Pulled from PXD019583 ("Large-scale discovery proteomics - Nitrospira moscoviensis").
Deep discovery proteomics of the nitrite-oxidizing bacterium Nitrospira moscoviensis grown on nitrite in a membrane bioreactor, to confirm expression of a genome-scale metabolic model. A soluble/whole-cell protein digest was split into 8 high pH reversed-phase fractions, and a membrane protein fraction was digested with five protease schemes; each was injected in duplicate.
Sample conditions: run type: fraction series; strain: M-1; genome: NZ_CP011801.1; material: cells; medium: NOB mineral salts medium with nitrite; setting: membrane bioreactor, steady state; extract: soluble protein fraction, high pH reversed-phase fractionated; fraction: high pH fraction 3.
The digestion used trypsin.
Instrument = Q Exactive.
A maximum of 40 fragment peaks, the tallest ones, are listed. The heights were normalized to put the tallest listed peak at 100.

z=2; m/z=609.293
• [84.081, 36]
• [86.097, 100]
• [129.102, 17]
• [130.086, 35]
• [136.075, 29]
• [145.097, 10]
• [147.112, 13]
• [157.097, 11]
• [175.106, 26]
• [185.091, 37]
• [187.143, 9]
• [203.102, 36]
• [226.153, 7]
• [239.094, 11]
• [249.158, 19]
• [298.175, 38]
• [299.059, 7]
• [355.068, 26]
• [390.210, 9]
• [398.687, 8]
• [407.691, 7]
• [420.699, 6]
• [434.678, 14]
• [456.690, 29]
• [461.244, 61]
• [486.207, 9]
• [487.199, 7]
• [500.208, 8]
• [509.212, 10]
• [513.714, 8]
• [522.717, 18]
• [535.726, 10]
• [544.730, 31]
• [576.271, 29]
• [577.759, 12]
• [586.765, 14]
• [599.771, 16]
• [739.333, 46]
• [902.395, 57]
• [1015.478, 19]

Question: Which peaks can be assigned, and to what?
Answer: y4 390.210 | y5 461.244 | y6 576.271 | y7 739.333 | y8 902.395 | y9 1015.478 | b2 203.102 | b2-H2O 185.091 | b3-H2O 298.175 | a2 175.106 | Imm-L/I 86.097 | Imm-Y 136.075

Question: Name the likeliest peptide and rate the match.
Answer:
- TTIYYDAGTGR (prob. 99%)

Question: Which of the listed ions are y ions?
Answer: y4, y5, y6, y7, y8 and y9.

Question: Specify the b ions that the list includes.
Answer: b2.

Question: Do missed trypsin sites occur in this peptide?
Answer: Zero missed sites.

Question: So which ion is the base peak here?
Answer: You are looking at Imm-L/I at m/z 86.097, which corresponds to the immonium ion of leucine or isoleucine.